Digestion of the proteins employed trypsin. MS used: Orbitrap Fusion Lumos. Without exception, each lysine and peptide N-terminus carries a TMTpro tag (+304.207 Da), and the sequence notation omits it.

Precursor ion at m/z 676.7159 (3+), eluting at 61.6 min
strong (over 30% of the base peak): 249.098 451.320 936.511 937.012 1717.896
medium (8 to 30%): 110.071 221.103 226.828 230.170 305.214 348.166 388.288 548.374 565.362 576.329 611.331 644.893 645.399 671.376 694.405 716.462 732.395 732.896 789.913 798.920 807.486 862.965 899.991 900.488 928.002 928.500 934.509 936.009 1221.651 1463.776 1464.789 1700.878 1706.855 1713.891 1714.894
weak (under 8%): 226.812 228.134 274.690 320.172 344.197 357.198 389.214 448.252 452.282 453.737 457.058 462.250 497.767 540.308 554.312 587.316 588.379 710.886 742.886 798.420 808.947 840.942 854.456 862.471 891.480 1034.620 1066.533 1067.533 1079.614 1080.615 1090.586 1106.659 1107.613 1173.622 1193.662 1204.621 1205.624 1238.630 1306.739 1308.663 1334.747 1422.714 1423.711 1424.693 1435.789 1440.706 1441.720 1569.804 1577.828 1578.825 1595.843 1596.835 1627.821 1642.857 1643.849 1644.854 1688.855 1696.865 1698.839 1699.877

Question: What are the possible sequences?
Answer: FGREEALNLENK - 99%

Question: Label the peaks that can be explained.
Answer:
ion	m/z
cleaved tag	305.21
b4-NH3 2+	389.21
y1	451.32
b1	452.28
b5-NH3 2+	453.74
b5 2+	462.25
b6 2+	497.77
b7 2+	554.31
y2	565.36
b8 2+	611.33
y3	694.41
b10 2+	732.40
b10 2+ iso1	732.90
y4	807.49
y6	1034.62
a7	1079.61
a7 iso1	1080.62
b7-NH3	1090.59
b7	1107.61
a8	1193.66
b8-NH3	1204.62
b8-NH3 iso1	1205.62
b8	1221.65
a9	1306.74
b9	1334.75
a10	1435.79
b10	1463.78
b10 iso1	1464.79
b11	1577.83

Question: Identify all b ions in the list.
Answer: b1, b5, b6, b7, b8, b9, b10 and b11.